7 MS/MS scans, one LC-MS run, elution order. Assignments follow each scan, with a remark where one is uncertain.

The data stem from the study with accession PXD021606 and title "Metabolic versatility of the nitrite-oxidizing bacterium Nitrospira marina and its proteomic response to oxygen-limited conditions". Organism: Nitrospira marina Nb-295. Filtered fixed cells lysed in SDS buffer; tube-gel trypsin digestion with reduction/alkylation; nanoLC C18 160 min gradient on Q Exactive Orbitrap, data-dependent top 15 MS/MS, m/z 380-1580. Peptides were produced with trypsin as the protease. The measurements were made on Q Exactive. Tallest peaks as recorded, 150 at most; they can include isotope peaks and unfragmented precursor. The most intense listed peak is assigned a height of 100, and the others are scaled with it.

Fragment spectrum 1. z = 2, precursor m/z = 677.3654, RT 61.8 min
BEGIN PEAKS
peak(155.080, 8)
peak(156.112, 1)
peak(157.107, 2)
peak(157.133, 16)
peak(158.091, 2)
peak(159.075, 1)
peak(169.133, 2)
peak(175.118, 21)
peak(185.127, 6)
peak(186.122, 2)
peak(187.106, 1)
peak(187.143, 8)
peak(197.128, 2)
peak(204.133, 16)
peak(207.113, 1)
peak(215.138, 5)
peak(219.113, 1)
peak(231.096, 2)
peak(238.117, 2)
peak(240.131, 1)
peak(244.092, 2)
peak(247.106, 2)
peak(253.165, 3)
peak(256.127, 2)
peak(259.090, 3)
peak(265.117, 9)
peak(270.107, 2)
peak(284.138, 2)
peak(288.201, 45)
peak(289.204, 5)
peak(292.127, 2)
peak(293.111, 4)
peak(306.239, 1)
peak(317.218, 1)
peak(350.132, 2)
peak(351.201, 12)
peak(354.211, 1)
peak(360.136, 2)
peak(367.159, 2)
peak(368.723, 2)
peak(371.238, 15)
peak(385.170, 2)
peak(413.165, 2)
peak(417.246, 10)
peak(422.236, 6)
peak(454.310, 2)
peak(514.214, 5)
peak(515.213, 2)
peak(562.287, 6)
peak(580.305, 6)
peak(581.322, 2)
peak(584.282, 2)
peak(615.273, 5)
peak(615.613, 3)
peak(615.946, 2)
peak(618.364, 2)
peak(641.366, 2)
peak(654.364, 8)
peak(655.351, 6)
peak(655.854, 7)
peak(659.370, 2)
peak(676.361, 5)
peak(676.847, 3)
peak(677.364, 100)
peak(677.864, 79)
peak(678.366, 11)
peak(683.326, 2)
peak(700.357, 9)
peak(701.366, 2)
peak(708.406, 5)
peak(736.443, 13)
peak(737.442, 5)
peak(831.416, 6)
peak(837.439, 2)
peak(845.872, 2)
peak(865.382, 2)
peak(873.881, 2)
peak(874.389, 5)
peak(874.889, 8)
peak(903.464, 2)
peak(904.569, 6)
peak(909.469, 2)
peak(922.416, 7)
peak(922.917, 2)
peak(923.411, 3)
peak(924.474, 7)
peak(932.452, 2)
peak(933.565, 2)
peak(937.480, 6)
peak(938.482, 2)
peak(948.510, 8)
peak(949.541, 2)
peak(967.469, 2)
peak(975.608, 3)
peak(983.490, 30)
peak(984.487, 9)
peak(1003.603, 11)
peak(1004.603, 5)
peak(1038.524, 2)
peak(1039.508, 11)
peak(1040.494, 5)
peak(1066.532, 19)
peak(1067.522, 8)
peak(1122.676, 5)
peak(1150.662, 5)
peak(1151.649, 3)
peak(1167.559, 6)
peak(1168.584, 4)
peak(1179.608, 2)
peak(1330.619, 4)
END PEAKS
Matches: {"SLR(+14.02)PWPGEEIR": 0.55}
Annotated peaks: y1-H2O = 157.107; y1-NH3 = 158.091; y1 = 175.118; y2 = 288.201; y2 13C = 289.204; b3-NH3 = 354.211; b3 = 371.238; internal-PGEE = 413.165; y3 = 417.246; b5 = 654.364; precursor^2+ = 677.364; precursor^2+ 13C = 677.864; precursor^2+ 13C2 = 678.366; y6-NH3 = 683.326; y6 = 700.357; y6 13C = 701.366; b8 = 937.480; b8 13C = 938.482; y8 = 983.490; y8 13C = 984.487; a9 = 1038.524; b9 = 1066.532; b10 = 1179.608

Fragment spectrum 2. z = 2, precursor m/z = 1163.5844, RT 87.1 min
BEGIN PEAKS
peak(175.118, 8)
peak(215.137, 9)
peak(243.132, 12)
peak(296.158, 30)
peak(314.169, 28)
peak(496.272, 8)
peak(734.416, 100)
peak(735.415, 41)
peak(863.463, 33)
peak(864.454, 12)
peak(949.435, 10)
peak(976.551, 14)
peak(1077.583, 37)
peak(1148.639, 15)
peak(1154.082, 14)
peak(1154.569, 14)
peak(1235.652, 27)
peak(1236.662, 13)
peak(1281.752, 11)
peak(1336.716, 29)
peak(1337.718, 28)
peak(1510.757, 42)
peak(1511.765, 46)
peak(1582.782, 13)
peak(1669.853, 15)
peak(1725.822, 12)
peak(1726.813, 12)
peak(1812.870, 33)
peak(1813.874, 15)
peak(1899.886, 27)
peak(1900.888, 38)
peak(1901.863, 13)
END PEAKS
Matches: {"EIALSSGSAC(+71.04)TSATLEPSYVLR": 0.75}
Annotated peaks: y1 = 175.118; a2 = 215.137; b2 = 243.132; b3-H2O = 296.158; b3 = 314.169; b5-H2O = 496.272; y6 = 734.416; y6 13C = 735.415; y7 = 863.463; y8 = 976.551; y9 = 1077.583; y10 = 1148.639; precursor-H2O^2+ = 1154.569; y11 = 1235.652; y11 13C = 1236.662; y12 = 1336.716; y12 13C = 1337.718; y13 = 1510.757; y13 13C = 1511.765; y16 = 1725.822; y16 13C = 1726.813; y17 = 1812.870; y17 13C = 1813.874; y18 = 1899.886; y18 13C = 1900.888

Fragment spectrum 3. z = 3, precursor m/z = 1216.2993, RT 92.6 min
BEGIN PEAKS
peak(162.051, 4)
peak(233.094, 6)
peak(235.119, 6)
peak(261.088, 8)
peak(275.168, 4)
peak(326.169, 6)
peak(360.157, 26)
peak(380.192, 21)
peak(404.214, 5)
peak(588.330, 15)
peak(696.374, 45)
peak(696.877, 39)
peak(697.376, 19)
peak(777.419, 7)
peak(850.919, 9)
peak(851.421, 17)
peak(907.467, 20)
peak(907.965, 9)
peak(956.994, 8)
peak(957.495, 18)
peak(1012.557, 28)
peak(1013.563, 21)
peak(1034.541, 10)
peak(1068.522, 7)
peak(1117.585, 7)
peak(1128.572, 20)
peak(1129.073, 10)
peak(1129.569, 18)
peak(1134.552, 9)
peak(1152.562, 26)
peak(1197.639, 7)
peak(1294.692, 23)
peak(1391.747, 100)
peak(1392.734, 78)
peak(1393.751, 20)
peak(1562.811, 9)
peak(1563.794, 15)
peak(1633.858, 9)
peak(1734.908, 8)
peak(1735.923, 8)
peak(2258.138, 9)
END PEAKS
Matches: none found

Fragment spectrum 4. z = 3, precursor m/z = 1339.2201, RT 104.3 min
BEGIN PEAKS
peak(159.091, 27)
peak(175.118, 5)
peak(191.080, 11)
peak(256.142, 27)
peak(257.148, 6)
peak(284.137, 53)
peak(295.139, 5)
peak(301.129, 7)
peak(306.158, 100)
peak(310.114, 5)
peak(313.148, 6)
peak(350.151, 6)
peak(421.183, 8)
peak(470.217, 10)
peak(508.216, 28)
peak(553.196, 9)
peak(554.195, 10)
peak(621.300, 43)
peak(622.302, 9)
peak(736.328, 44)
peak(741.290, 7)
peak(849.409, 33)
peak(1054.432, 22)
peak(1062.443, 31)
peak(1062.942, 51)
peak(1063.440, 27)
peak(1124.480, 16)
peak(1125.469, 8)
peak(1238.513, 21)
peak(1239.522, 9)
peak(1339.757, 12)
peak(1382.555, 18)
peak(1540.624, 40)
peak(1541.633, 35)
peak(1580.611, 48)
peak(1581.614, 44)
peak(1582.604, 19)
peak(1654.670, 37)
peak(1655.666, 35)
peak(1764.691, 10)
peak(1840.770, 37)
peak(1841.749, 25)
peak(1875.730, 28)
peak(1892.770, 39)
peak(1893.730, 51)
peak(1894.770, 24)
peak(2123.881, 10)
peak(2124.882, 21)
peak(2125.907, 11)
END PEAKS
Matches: {"YWNNYTWHGDQDPSQPWWNGTQNC(+57.02)D(+14.02)VDLSDM(+15.99)R": 0.15, "YWNNYTWHGDQDPSQPWWNGTQNC(+57.02)DVD(+14.02)LSDM(+15.99)R": 0.15, "YWNNYTWHGDQDPSQPWWNGTQNC(+57.02)DVDLSD(+14.02)M(+15.99)R": 0.15}
Too few site-determining ions to place the modification firmly.
Annotated peaks (first sequence): imm W = 159.091; y1 = 175.118; internal-PSQ-H2O = 295.139; internal-HGD = 310.114; internal-PSQ = 313.148; b2 = 350.151; internal-PWW = 470.217; b5 = 741.290; y17^2+ = 1062.443; y17^2+ 13C = 1062.942; y17^2+ 13C2 = 1063.440; b19^2+ = 1238.513; y11 = 1382.555; y13 = 1540.624; y13 13C = 1541.633; b12 = 1580.611; b12 13C = 1581.614; b12 13C2 = 1582.604; y14 = 1654.670; y14 13C = 1655.666; b14 = 1764.691; y15 = 1840.770; b15-NH3 = 1875.730; b15 = 1892.770; y17 = 2123.881; y17 13C = 2124.882

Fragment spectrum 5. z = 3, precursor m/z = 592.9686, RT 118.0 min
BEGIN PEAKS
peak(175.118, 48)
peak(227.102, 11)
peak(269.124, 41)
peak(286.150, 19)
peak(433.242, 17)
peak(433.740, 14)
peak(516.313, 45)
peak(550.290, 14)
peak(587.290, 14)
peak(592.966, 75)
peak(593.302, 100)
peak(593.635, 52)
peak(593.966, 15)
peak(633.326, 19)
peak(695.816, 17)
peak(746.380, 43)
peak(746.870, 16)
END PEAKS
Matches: {"ERPEVWDVLDEVIR and a sodium ion in place of a proton (+21.982 Da), position not fixed by the fragments": 0.40}
Annotated peaks: y1 = 175.118; internal-PE = 227.102; b2-NH3 = 269.124; b2 = 286.150; y7^2+ = 433.242; y7^2+ 13C = 433.740; y4 = 516.313; precursor-NH3^3+ = 587.290; precursor^3+ = 592.966; precursor^3+ 13C = 593.302; precursor^3+ 13C2 = 593.635; precursor^3+ 13C3 = 593.966; y10^2+ = 633.326; b11^2+ = 695.816; y12^2+ = 746.380

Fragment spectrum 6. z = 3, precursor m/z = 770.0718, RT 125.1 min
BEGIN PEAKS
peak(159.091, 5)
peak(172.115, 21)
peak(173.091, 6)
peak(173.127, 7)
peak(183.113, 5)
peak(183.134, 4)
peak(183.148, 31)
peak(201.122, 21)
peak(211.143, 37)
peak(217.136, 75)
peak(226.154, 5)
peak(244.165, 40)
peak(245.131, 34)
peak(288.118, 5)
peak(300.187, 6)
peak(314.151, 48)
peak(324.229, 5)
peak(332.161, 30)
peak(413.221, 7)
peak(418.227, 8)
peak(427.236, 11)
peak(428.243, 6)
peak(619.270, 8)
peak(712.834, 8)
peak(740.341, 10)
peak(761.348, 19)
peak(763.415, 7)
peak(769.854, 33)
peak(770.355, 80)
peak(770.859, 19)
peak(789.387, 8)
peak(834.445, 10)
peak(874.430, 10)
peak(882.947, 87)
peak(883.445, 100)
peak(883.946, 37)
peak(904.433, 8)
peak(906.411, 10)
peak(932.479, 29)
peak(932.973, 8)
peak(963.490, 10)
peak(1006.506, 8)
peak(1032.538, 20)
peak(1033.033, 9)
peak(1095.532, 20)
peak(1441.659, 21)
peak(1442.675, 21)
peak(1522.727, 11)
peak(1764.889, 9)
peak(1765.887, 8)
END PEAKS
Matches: {"MLSIVPLLNGGGLFETGAGGSAPK + a sodium ion in place of a proton (+21.982 Da) (site open)": 0.40}
Annotated peaks: internal-LS-CO = 173.127; internal-LS-H2O = 183.113; internal-PL-CO = 183.148; internal-LS = 201.122; internal-PL = 211.143; a2 = 217.136; y2-H2O = 226.154; y2 = 244.165; b2 = 245.131; b3-H2O = 314.151; internal-PLL = 324.229; b3 = 332.161; b4-H2O = 427.236; b4-H2O 13C = 428.243; y19-NH3^2+ = 874.430; y19^2+ = 882.947; y19^2+ 13C = 883.445; y19^2+ 13C2 = 883.946; y20^2+ = 932.479; y20^2+ 13C = 932.973; y22^2+ = 1032.538; y22^2+ 13C = 1033.033; y16 = 1441.659; y19 = 1764.889; y19 13C = 1765.887

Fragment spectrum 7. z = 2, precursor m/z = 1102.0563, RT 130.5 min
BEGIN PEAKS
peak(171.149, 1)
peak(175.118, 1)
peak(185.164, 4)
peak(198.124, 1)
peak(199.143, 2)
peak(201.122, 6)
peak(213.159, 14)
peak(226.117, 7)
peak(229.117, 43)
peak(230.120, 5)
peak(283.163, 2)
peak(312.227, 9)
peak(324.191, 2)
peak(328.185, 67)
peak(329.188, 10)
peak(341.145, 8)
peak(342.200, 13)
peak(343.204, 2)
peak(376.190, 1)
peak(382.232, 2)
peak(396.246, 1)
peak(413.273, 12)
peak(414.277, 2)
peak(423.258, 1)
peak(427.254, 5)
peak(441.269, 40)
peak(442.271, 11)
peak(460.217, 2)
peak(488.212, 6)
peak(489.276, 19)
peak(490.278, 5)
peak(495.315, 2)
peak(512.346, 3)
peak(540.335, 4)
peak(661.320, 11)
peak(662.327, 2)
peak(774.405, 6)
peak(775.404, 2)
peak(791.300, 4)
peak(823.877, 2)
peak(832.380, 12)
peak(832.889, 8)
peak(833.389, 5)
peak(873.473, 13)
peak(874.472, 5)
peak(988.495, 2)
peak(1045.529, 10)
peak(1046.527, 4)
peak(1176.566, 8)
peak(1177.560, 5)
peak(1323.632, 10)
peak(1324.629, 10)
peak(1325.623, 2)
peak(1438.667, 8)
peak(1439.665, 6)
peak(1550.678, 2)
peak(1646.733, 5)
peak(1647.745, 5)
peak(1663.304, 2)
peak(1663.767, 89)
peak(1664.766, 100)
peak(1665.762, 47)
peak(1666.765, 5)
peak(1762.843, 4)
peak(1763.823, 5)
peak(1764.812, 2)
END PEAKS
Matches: {"VEVLVPQEFM(+15.99)GDVIGNLN(+0.98)GR": 0.55, "VEVLVPQEFM(+15.99)GDVIGN(+0.98)LNGR": 0.25}
Too few site-determining ions to place the modification firmly.
Annotated peaks (first sequence): y1 = 175.118; internal-VL-CO = 185.164; internal-PQ-CO = 198.124; a2 = 201.122; internal-VL = 213.159; internal-PQ = 226.117; b2 = 229.117; b2 13C = 230.120; internal-VLV = 312.227; internal-EVL-H2O = 324.191; b3 = 328.185; b3 13C = 329.188; internal-EVL = 342.200; internal-EVL 13C = 343.204; a4 = 413.273; a4 13C = 414.277; b4-H2O = 423.258; b4 = 441.269; b4 13C = 442.271; b5 = 540.335; y15-NH3^2+ = 823.877; y15^2+ = 832.380; y15^2+ 13C = 832.889; y15^2+ 13C2 = 833.389; y13 = 1438.667; y13 13C = 1439.665; y15-NH3 = 1646.733; y15-NH3 13C = 1647.745; y15 = 1663.767; y15 13C = 1664.766; y15 13C2 = 1665.762; y15 13C3 = 1666.765; y16 = 1762.843